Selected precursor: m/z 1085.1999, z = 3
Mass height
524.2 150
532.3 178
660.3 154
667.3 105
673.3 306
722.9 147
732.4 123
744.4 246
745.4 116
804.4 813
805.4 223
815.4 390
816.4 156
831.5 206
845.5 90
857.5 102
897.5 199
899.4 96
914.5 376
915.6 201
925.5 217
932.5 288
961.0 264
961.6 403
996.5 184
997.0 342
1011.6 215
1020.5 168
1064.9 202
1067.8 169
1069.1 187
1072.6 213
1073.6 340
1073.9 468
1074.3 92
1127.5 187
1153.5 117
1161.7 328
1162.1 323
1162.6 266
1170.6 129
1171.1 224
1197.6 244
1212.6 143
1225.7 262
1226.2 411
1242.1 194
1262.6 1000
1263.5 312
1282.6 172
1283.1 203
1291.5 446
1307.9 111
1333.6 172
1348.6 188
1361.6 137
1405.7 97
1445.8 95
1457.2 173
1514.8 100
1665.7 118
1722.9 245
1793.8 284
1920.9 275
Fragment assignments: {"y5": 532.3, "y7": 660.3, "y9": 804.4, "y11": 932.5, "y15": 1262.6, "y16": 1333.6, "y16++": 667.3, "y22++": 899.4, "y24++": 1020.5, "y26++": 1127.5, "y27++": 1171.1, "y30++": 1291.5, "b7": 673.3, "b8": 744.4, "b9": 815.4, "b10": 914.5, "b20++": 925.5, "b21": 1920.9, "b21++": 961.0, "b22++": 997.0, "b26++": 1161.7, "b28++": 1225.7, "b32++": 1361.6, "y10-H2O": 857.5, "y13-H2O": 1072.6, "b6-H2O": 524.2, "b13-H2O": 1197.6, "b24-H2O++": 1073.6, "b34-H2O++": 1445.8, "b8 13C": 745.4, "y9 13C": 805.4, "b9 13C": 816.4, "b10 13C": 915.6, "y15 13C": 1263.5}
Match: [Carbamyl]-GAVASLMAAVSTLLQHAGAGAAGDGTGAGSGAGEQAK
Estimated probability: 35%
Also possible: something unlisted 65%
Measured neutral mass: 3252.578 Da

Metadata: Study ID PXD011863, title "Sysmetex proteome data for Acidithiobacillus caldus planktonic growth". Sample from Acidithiobacillus caldus. Sample conditions: material: planktonic cells. The protease here was trypsin. The experiment used LTQ Orbitrap Elite as its mass spectrometer. Fragment m/z values are accurate only to about 0.5.